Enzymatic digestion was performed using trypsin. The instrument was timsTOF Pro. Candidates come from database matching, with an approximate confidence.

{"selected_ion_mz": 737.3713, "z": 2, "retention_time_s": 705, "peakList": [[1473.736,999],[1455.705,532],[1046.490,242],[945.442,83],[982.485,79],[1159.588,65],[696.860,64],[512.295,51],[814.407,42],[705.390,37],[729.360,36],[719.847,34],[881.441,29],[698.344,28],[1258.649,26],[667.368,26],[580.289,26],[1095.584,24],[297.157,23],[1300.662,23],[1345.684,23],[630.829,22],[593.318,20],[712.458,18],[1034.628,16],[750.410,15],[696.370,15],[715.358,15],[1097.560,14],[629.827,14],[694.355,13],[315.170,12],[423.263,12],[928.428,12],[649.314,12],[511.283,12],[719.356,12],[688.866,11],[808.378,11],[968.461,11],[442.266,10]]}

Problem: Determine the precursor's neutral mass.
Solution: With 1.00728 as the proton mass, (m/z − 1.00728) × 2 = 1472.728 Da.

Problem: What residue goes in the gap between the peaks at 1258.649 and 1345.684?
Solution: The peaks are 87.035 apart, matching serine (S) with residue mass 87.032.

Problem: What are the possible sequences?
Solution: QSVITMM[Oxidation]GQHAVR, 95%

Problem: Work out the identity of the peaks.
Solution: 297.157: b3-H2O, 315.170: b3, 511.283: b5-H2O, 580.289: y10++, 593.318: y5-NH3, 629.827: y11++, 667.368: y6, 750.410: y7-CH4SO, 814.407: y7, 928.428: y8-NH3, 945.442: y8, 1046.490: y9, 1095.584: y10-CH4SO, 1159.588: y10, 1258.649: y11, 1345.684: y12, 1473.736: precursor